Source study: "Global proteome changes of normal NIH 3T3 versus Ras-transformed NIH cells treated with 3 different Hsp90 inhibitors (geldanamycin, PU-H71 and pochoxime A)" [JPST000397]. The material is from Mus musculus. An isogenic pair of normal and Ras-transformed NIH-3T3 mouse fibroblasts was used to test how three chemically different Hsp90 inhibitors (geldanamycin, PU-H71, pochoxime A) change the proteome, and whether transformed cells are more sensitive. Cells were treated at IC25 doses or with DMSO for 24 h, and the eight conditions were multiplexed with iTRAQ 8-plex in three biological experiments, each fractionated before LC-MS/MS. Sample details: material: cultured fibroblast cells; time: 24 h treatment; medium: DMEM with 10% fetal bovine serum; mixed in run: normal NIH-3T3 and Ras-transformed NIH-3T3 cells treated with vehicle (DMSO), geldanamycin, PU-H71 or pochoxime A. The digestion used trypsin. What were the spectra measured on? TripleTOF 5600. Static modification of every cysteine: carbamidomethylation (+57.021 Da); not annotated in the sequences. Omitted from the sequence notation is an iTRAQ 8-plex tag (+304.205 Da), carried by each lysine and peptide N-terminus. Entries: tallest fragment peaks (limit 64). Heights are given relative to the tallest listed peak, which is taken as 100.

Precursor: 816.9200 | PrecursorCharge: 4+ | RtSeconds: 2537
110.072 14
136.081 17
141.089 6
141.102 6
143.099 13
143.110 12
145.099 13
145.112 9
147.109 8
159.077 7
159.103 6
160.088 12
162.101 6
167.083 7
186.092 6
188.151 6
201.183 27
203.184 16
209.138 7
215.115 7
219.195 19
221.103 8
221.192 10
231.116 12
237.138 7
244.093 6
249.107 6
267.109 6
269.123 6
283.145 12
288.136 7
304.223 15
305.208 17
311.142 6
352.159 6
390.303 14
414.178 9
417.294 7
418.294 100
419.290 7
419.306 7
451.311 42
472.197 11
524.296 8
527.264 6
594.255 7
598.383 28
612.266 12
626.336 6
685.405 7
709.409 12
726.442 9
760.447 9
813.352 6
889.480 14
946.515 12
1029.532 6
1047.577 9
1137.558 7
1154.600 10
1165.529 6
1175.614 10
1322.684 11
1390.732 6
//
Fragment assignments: b1 = 418.294, y1 = 451.311, y2 = 598.383, intact tag = 305.208, immonium H = 110.072, b6 = 889.480, a1 = 390.303, y3-17 = 709.409, b7 = 946.515, b10 = 1322.684, b9 = 1175.614, y7 = 1154.600, y3 = 726.442, internal-FEH = 414.178, b5 = 760.447, internal-TG = 159.077, internal-EH = 267.109, internal-HVD = 352.159, y9 = 1390.732, internal-GEG = 244.093
ID: LPSTGEGTQFYLFEHVDNAQQFK 99%
Molecular formula: C135[13C]14H222N36[15N]2O44
Calculated monoisotopic mass: 3263.6713 Da
Mass error: -6.2 ppm
Bond coverage: 11 of 22
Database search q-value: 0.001
Source protein: Heme oxygenase 2 (Hmox2, O70252)
Residues: 176-198
Protein's organism: Mus musculus
Neutral mass: 3263.651 Da
Stretches of unproven order: P2-G5, T8-Q9, Y11-E14, H15-V16, D17-Q20